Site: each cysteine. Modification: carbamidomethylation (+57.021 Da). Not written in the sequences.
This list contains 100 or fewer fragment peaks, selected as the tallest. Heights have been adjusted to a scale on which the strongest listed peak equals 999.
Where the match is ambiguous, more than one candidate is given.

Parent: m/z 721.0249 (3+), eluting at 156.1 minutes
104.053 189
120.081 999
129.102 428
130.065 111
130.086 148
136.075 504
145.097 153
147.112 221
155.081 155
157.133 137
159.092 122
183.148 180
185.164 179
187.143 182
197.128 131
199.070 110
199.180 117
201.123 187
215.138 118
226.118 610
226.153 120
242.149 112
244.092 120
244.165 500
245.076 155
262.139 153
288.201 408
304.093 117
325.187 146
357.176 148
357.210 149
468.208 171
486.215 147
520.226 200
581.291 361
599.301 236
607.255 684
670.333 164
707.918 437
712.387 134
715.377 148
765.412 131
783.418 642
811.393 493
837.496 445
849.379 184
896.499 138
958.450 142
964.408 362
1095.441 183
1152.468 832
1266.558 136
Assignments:
mz,ion
147.112,y1
262.139,y2
520.226,y4
607.255,y5
849.379,y7
964.408,y8
1095.441,y9
1152.468,y10
486.215,b4
599.301,b5
712.387,b6
783.418,b7
896.499,b8
129.102,y1-H2O
130.086,y1-NH3
468.208,b4-H2O
581.291,b5-H2O
765.412,b7-H2O
215.138,a2
304.093,GMD internal
357.176,LQD internal
104.053,immonium M
Peptide candidates:
  ELQDIIAILGMDELSEEDK (very high, 99%)
Mods: none; Theoretical neutral mass: 2160.0508 Da; Precursor mass error: +1.0 ppm; Intensity explained: 44%; Cleavages seen: 13 of 18; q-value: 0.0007; Residues whose order the peaks leave open: E1-D4, E13-L14

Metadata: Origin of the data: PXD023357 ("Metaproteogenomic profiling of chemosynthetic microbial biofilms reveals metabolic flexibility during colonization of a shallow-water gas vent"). Experimental condition: organism: microbial mat metagenome (Epsilon- and Gammaproteobacteria); material: filamentous microbial biofilm; setting: shallow-water marine gas vent, about 3 m depth; extract: total protein, Laemmli buffer and urea, in-gel trypsin digest; method: label-free nanoLC-MS/MS, C18, Q Exactive HF, data-dependent acquisition. Digestion enzyme: trypsin.